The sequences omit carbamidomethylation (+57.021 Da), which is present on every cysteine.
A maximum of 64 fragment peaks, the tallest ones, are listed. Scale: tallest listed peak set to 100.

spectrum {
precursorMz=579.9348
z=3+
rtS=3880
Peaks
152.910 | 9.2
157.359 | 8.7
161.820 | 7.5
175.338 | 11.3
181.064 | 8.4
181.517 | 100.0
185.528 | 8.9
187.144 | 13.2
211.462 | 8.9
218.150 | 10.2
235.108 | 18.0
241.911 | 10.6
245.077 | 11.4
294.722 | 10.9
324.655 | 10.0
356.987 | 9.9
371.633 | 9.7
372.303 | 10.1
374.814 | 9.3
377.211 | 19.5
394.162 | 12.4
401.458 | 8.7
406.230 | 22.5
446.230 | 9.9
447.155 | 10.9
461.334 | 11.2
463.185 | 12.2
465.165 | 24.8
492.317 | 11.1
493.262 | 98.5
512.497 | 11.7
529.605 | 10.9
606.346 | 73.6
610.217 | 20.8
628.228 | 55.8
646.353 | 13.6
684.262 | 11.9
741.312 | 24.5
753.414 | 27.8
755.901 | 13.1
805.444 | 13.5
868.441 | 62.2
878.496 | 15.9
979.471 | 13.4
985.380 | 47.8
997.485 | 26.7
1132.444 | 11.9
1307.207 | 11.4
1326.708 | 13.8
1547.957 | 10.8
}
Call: M(+15.99)STEYLEDFLSSTAK [secure]
PTMs: oxidation on M1
Theoretical neutral mass: 1736.7815 Da
Error: +0.6 ppm
Intensity explained: 56%
Backbone bonds with an ion: 9 of 14
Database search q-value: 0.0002
Neutral mass: 1736.783 Da
Order not shown by the fragments: M1-E4, S12-T13, A14-K15
Assignments: y2 = 218.150; internal-ED = 245.077; y7++ = 377.211; internal-TEY = 394.162; y4 = 406.230; b4-H2O = 447.155; b4 = 465.165; y5 = 493.262; y6 = 606.346; b5-H2O = 610.217; b5 = 628.228; b6 = 741.312; y7 = 753.414; y8 = 868.441; y9-H2O = 979.471; b8 = 985.380; y9 = 997.485; b9 = 1132.444

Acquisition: In terms of species, the sample is from Chlamydomonas reinhardtii. Recorded for this sample: strain: CC-4422 (dhc1b-3, mt+); genotype: dhc1b-3 temperature-sensitive dynein-2 heavy chain mutant; material: cilia; treatment: 34 °C for 10 hours, in situ DSSO cross-linking; medium: Tris-acetate-phosphate (TAP); extract: DSSO cross-linked peptides, size exclusion chromatography fraction; fraction: SEC C4. Proteolysis was carried out with trypsin. Data were collected on Orbitrap Eclipse.